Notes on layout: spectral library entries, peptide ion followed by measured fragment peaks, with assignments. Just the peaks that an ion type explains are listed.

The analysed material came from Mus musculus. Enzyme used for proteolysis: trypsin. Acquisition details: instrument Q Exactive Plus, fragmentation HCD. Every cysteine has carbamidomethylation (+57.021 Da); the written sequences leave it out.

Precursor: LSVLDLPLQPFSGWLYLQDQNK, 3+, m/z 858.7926
183.11 , 136 b2-H2O
183.15 , 270 internal LP-CO
187.11 , 117 internal SV
201.12 , 323 b2
211.14 , 294 internal LP
217.13 , 259 internal PF-CO
229.12 , 233 internal LD
242.15 , 144 internal LQ
244.09 , 117 internal QD
245.13 , 136 internal PF
261.16 , 194 y2
282.18 , 375 b3-H2O
328.19 , 166 internal VLD
332.16 , 137 internal PFS
339.20 , 783 internal PLQ
342.20 , 173 internal LDL
372.19 , 197 y3-NH3
415.22 , 117 internal SVLD
452.29 , 131 internal LPLQ
504.24 , 365 y4
510.29 , 388 b5-H2O
528.30 , 247 b5
575.26 , 168 internal PFSGW
615.27 , 234 y5-NH3
623.38 , 155 b6-H2O
632.30 , 359 y5
641.38 , 242 b6
688.34 , 143 internal PFSGWL
745.38 , 601 y6
908.44 , 1000 y7
979.58 , 148 b9
1021.53 , 503 y8
1207.61 , 156 y9
1264.62 , 226 y10
1351.66 , 305 y11
1595.78 , 448 y13
1596.78 , 499 y13 M+1
Probability correct: 98%

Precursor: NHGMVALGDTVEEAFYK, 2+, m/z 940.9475
130.09 , 313 y1-NH3
136.08 , 368 Imm-Y
147.11 , 435 y1
235.08 , 650 b2-NH3
252.11 , 1000 b2
292.10 , 230 b3-NH3
309.13 , 611 b3
310.18 , 363 y2
440.17 , 463 b4
457.24 , 233 y3
528.29 , 271 y4
539.24 , 365 b5
610.27 , 349 b6
657.32 , 236 y5
986.49 , 221 y8
1158.53 , 514 y10
1271.62 , 311 y11
1342.65 , 509 y12
1441.73 , 273 y13
1572.75 , 212 y14
1629.78 , 455 y15
Probability correct: 99%

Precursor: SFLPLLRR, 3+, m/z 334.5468
70.07 , 310 Imm-P
86.10 , 369 Imm-L/I
112.09 , 61 Imm-R-NH3
120.08 , 395 Imm-F
175.12 , 222 y1
183.15 , 111 internal LP-CO
207.11 , 764 a2
211.14 , 82 internal LP
235.11 , 118 b2
279.20 , 38 y4^2
319.21 , 136 y5-NH3^2
324.23 , 19 internal LPL
327.72 , 1000 y5^2
331.22 , 10 y2
375.75 , 36 y6-NH3^2
384.27 , 600 y6^2
427.28 , 60 y3-NH3
444.30 , 44 y3
457.80 , 79 y7^2
480.33 , 44 internal PLLR
540.36 , 62 y4-NH3
557.39 , 68 y4
637.41 , 60 y5-NH3
654.44 , 72 y5
Probability correct: 99%